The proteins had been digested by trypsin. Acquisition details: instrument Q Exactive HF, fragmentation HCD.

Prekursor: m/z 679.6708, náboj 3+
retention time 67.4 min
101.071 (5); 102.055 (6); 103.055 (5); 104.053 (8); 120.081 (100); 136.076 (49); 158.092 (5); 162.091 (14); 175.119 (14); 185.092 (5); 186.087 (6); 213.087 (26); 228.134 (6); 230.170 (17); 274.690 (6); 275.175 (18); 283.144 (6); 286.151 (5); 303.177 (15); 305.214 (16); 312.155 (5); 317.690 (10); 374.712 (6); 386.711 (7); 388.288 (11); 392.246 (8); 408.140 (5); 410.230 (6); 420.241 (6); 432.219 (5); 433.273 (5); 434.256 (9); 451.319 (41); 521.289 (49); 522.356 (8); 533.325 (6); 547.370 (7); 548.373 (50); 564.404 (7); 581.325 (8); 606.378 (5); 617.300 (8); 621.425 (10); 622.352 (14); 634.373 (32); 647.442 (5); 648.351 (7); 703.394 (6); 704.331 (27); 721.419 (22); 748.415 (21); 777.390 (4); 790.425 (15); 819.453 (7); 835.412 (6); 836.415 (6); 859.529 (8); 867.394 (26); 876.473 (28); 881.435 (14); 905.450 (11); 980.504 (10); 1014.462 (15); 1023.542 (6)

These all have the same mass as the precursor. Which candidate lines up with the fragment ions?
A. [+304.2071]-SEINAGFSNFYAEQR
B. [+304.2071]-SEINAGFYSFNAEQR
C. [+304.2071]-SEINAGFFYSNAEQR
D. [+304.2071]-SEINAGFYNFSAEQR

C
Matched b and y ions by option: 11 for A, 12 for B, 14 for C and 11 for D.

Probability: 99%
Identified fragments: 101.07 = immonium Q, 102.06 = immonium E, 120.08 = immonium F, 136.08 = immonium Y, 158.09 = y1-NH3, 175.12 = y1, 186.09 = internal-NA, 228.13 = internal-IN, 286.15 = y2-NH3, 303.18 = y2, 305.21 = intact tag, 392.25 = b1, 432.22 = y3, 521.29 = b2, 606.38 = a3, 617.30 = y5, 634.37 = b3, 704.33 = y6, 748.42 = b4, 819.45 = b5, 867.39 = y7, 876.47 = b6, 1014.46 = y8, 1023.54 = b7